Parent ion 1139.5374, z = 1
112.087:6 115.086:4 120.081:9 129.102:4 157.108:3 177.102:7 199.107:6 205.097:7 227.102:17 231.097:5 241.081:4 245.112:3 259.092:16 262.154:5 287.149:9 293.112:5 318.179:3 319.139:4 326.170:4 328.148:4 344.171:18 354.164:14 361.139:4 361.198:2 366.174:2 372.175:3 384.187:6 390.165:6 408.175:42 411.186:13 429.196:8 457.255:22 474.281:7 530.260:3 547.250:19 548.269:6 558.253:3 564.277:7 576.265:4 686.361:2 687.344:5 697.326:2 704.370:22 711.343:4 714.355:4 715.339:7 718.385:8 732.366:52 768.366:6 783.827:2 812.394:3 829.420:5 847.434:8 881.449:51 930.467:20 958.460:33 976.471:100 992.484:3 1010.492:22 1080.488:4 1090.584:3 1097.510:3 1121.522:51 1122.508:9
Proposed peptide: EELGFRPEY
Probability: 99%
PTMs: none
Monoisotopic mass: 1138.5295 Da
Error: +0.6 ppm
Bond coverage: 8 of 8
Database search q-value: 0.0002
Protein: Poly [ADP-ribose] polymerase 1 (PARP1, P09874)
Residues: 168-176
Taxon: Homo sapiens
Measured neutral mass: 1138.530 Da
Order not fixed by the main ion series: none
Assignments: 112.09: Imm-R-NH3, 120.08: Imm-F, 177.10: int GF-CO, 199.11: int PE-CO, 205.10: int GF, 227.10: int PE, 231.10: a2, 259.09: b2, 293.11: y2-H2O, 318.18: int LGF, 361.20: int GFR, 372.18: b3, 390.17: y3-H2O, 408.18: y3, 411.19: b4-H2O, 429.20: b4, 474.28: int LGFR, 547.25: y4-NH3, 548.27: a5, 558.25: b5-H2O, 564.28: y4, 576.27: b5, 704.37: a6, 711.34: y5, 714.36: b6-H2O, 715.34: b6-NH3, 732.37: b6, 768.37: y6, 812.39: b7-NH3, 829.42: b7, 881.45: y7, 930.47: a8, 958.46: b8, 992.48: y8-H2O, 1010.49: y8, 1121.52: precursor-H2O, 1122.51: precursor-NH3

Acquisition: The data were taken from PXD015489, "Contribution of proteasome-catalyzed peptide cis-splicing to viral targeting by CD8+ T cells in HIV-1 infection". The origin of the sample is Homo sapiens. Data were acquired on peptides that had not been treated with a protease. Analysis was carried out on Orbitrap Fusion Lumos.